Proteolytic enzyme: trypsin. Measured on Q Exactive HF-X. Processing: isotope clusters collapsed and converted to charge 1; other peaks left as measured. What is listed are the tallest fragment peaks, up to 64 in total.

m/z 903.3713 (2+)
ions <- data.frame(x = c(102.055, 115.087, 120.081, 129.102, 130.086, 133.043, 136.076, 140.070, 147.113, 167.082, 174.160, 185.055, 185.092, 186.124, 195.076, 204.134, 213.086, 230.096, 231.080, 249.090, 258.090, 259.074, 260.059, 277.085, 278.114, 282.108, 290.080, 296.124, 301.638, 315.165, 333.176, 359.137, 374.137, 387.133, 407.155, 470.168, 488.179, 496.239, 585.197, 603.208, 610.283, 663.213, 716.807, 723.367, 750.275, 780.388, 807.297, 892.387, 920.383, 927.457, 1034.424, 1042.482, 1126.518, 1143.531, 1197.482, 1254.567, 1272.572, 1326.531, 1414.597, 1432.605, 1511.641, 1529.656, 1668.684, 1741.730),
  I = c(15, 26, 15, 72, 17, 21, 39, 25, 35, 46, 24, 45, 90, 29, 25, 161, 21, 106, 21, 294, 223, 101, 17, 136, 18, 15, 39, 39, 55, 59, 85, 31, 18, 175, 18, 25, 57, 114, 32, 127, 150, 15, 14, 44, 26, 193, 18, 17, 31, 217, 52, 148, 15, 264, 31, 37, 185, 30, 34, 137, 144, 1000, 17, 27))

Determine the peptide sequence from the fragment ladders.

Since the precursor at m/z 903.3713 has charge 2+, its neutral mass is 1804.728 Da.

y ladder as read from the C-terminus, with water plus a proton (19.018) as the base:
y1 147.113: +128.095 = K
y2 204.134: +57.021 = G
y3 333.176: +129.042 = E
y4 496.239: +163.063 = Y
y5 610.283: +114.044 = N
y6 723.367: +113.084 = L/I
y7 780.388: +57.021 = G
y8 927.457: +147.069 = F
y9 1042.482: +115.025 = D
y10 1143.531: +101.049 = T
y11 1272.572: +129.041 = E
y12 1432.605: +160.033 = C(+57.02)
y13 1529.656: +97.051 = P
Last y -> MH+ (whole peptide): 276.08 = a gap (could be E + M(+15.99), in either order)

The b-ion series, read from the N-terminus, with a start of 1.007 (one proton):
b2 277.085: +276.078 = a gap (could be E + M(+15.99), in either order)
b3 374.137: +97.052 = P
b5 663.213: +289.076 = a gap (could be C(+57.02) + E, in either order)

Combined: <276.078>PC[Carbamidomethyl]ETDFGLNYEGK. These steps give only the mass of each gap. L stands for leucine or isoleucine, which have the same mass.

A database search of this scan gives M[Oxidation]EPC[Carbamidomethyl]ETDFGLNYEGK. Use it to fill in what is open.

The gap of 276.078 is M[Oxidation]E, calculated 276.078.
Calculated mass 1804.728 Da; observed 1804.728 Da.

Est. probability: 0.99
Fragment matches:
mz,ion
147.113,y1
204.134,y2
333.176,y3
496.239,y4
610.283,y5
723.367,y6
780.388,y7
927.457,y8
1042.482,y9
1143.531,y10
1272.572,y11
1432.605,y12
716.807,y12++
1529.656,y13
277.085,b2
374.137,b3
663.213,b5
129.102,y1-H2O
130.086,y1-NH3
186.124,y2-H2O
315.165,y3-H2O
1254.567,y11-H2O
1414.597,y12-H2O
1511.641,y13-H2O
213.086,b2-CH4SO
259.074,b2-H2O
470.168,b4-CH4SO
249.090,a2
230.096,PC[Carbamidomethyl]-CO internal
258.090,PC[Carbamidomethyl] internal
278.114,NY internal
290.080,C[Carbamidomethyl]E internal
387.133,EPC[Carbamidomethyl] internal
407.155,NYE internal
488.179,PC[Carbamidomethyl]ET internal
603.208,PC[Carbamidomethyl]ETD internal
750.275,PC[Carbamidomethyl]ETDF internal
102.055,E immonium
120.081,F immonium
133.043,C(cam) immonium
136.076,Y immonium